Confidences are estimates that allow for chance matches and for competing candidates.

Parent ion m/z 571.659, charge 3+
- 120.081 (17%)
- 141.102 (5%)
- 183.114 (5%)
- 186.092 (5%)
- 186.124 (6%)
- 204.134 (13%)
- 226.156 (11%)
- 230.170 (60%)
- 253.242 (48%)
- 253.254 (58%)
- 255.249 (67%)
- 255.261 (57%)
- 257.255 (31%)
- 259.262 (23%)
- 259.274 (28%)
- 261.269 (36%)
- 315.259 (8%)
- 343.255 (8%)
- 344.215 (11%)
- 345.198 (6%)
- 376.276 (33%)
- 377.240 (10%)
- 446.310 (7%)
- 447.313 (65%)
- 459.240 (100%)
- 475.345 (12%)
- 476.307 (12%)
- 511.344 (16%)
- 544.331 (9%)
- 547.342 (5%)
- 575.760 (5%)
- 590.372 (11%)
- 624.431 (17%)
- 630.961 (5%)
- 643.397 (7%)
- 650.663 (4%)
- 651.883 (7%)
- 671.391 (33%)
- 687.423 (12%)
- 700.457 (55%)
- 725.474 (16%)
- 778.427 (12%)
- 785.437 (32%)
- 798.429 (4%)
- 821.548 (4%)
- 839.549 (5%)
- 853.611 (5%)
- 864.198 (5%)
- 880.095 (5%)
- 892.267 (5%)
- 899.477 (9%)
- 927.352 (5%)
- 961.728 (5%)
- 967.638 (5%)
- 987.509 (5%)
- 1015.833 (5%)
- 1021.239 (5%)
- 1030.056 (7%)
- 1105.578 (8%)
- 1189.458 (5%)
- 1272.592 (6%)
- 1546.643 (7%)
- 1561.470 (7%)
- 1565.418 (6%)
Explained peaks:
y1 +K[TMT6plex] 376.276
y2 +V 475.345
y3 +D 590.372
y4 +P 687.423
y4 2+ 344.215
b1 +[TMT6plex]-F 377.240
b2 +V 476.307
b3 +A 547.342
b6 +SSG 778.427
b9-H2O 1105.578
immonium F 120.081
tag ion 230.170
Proposed sequence: [TMT6plex]-FVASSGFTPDVK[TMT6plex], high, 90%
Modified residues: a TMT 6/10/11-plex tag on the N-terminus and a TMT 6/10/11-plex tag on K12 | Theoretical neutral mass: 1711.9551 Da | Share of listed intensity explained: 18% | Cleavages seen: 8 of 11 | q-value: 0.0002 | Source protein: Transducin beta-like protein 2 (MGAL_10B073815, A0A8B6FIK6) | Position in protein: 242-253 | Stretches of unproven order: S4-G6, F7-T8

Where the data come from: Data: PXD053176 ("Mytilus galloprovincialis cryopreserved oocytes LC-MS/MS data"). organism=Mytilus galloprovincialis. Experimental condition: material: oocytes; multiplexed conditions: seawater control, DMSO 1.5 M, ethylene glycol 1.5 M, each cryoprotectant with flash freezing or monitored slow freezing; fraction: 6. Cleavage enzyme: trypsin. Acquisition was done on LTQ Orbitrap Elite.